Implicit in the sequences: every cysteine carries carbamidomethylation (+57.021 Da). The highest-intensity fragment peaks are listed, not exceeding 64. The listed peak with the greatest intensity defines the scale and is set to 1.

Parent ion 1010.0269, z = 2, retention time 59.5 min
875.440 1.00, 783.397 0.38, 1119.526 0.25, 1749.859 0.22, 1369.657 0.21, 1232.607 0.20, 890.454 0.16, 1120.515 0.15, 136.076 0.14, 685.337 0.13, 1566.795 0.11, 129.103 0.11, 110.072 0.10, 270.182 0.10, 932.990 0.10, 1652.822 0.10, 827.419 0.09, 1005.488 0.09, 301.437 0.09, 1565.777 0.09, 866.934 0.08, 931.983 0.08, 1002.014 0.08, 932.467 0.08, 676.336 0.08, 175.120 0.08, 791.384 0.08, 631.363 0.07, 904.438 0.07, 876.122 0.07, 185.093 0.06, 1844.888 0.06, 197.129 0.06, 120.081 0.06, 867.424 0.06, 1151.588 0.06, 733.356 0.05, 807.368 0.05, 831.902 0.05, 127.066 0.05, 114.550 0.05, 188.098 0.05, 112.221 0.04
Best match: GVIPSPVHLNDVQQCLSR
Conf.: confident
Could also be: none close
Elemental formula: C86H143N27O27S | Calculated mass: 2018.0367 Da | Precursor error: +1.2 ppm | Matched intensity: 69% | Bond coverage: 11 of 17 | Source protein: Uncharacterized protein isoform X1 (LOC100330485, A0A8M9PY66) | Organism: Danio rerio | Observed mass: 2018.039 Da | Termini: one end was not made by the enzyme | Residues whose order the peaks leave open: G1-V2, P6-V7, Q13-S17
Assignments: 110.072 -> imm H, 129.103 -> a2, 175.120 -> y1, 185.093 -> int(PS), 197.129 -> int(PV), 270.182 -> b3, 676.336 -> y11-H2O²⁺, 685.337 -> y11²⁺, 783.397 -> y13²⁺, 791.384 -> y6, 866.934 -> y15-NH3²⁺, 875.440 -> y15²⁺, 890.454 -> y7, 931.983 -> y16²⁺, 1005.488 -> y8, 1119.526 -> y9, 1232.607 -> y10, 1369.657 -> y11, 1565.777 -> y13, 1652.822 -> y14, 1749.859 -> y15

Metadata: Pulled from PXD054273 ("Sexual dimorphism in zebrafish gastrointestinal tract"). Sampled organism(s): Danio rerio. Experimental condition: material: gastrointestinal tract. Protease: trypsin. Fragmentation: HCD; instrument: Q Exactive HF.